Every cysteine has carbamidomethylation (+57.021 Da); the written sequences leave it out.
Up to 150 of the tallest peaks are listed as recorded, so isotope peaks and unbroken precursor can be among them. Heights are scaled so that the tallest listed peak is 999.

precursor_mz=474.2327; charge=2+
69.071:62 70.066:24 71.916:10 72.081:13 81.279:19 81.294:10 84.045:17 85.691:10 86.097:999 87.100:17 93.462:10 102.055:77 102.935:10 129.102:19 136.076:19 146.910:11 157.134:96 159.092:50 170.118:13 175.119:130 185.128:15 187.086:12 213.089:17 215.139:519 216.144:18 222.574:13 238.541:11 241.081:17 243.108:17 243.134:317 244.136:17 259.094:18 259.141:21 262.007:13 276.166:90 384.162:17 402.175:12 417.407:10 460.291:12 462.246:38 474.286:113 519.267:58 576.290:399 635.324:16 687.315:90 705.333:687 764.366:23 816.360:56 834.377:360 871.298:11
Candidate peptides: {"IEEGGWTR": 0.99}
PTMs: none
Monoisotopic mass: 946.4508 Da
Precursor error: +0.0 ppm
Cleavages seen: 7 of 7
Source protein: Cupin type-1 domain-containing protein (BJF96_g6168, A0A2J8DTG0)
Residues: 119-126
Precursor neutral mass: 946.451 Da
Peak identities: y1 +R = 175.119, y2 +T = 276.166, y3 +W = 462.246, y4 +G = 519.267, y5 +G = 576.290, y6 +E = 705.333, y7 +E = 834.377, b2 +IE = 243.134, y2-17 = 259.141, y6-18 = 687.315, y7-18 = 816.360, a2 = 215.139, int(EE-18) = 241.081, int(EE) = 259.094, int(GGWT) = 402.175, imm. E-18 = 84.045, imm. L/I = 86.097, imm. E = 102.055, imm. W = 159.092, imm. L/I 13C = 87.100, a2 13C = 216.144, b2 13C = 244.136

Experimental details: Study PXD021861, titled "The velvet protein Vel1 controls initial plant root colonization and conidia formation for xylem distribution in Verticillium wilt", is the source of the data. The biological material was derived from Verticillium dahliae JR2. Sample details: strain: JR2; material: mycelium; medium: potato dextrose medium; time: 72 h growth; extract: GFP-Trap affinity pull-down. Proteolysis was carried out with trypsin. Note that the instrument was Q Exactive HF. Charge deconvolution was applied to those fragments whose charge was readable.